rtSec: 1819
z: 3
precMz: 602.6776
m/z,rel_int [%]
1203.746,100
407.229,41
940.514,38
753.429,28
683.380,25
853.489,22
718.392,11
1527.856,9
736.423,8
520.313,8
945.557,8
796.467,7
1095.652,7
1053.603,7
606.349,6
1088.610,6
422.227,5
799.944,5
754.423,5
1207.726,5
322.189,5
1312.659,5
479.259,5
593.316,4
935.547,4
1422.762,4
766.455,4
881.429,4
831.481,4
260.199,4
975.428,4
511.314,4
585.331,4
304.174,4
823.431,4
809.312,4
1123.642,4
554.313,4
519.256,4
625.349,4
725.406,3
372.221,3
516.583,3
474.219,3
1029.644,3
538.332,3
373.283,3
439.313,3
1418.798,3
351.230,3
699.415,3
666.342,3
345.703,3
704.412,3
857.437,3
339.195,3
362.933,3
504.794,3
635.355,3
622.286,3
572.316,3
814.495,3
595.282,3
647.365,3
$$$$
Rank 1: AKGPLASQISGLYLPYK
How sure: high, 99%
Modifications: none; Formula: C85H136N20O23; Calculated mass: 1805.0087 Da; Matched intensity: 42%; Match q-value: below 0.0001; Neutral mass: 1805.011 Da
Assigned peaks:
m/z 407.229: y(3)
m/z 520.313: y(4)
m/z 538.332: b(6)
m/z 635.355: b(13)-NH3++
m/z 666.342: y(5)-NH3
m/z 683.380: y(5)
m/z 718.392: y(13)-NH3++
m/z 753.429: b(8)
m/z 796.467: y(6)
m/z 853.489: y(7)
m/z 935.547: b(10)-H2O
m/z 940.514: y(8)
m/z 1053.603: y(9)
m/z 1095.652: a(12)
m/z 1123.642: b(12)

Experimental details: Species of origin: Homo sapiens. Protease used: trypsin. The measurements were made on maXis.